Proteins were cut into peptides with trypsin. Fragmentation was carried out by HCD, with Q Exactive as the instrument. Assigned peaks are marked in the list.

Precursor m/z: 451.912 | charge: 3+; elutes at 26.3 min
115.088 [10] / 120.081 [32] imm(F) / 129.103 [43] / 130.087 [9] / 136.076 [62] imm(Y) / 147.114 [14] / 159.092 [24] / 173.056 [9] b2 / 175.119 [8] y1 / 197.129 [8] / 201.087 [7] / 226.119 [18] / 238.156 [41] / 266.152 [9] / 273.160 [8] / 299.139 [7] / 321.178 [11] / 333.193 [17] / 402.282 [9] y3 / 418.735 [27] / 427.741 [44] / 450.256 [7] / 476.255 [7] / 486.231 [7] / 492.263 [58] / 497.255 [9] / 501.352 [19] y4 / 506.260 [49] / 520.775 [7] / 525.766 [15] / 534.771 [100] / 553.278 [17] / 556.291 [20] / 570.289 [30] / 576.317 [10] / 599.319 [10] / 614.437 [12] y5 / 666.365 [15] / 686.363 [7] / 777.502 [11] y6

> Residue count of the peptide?
Peptide length = 12 residues.

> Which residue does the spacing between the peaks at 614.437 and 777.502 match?
Gap 163.065: tyrosine (Y), residue mass 163.063.

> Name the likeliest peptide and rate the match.
DGGFAEYIVVKR
Match confidence: almost certain
Alternatives: nothing close

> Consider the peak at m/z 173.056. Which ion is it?
mz=173.056; ion=b2; description=the first 2 residues (DG), charge 1+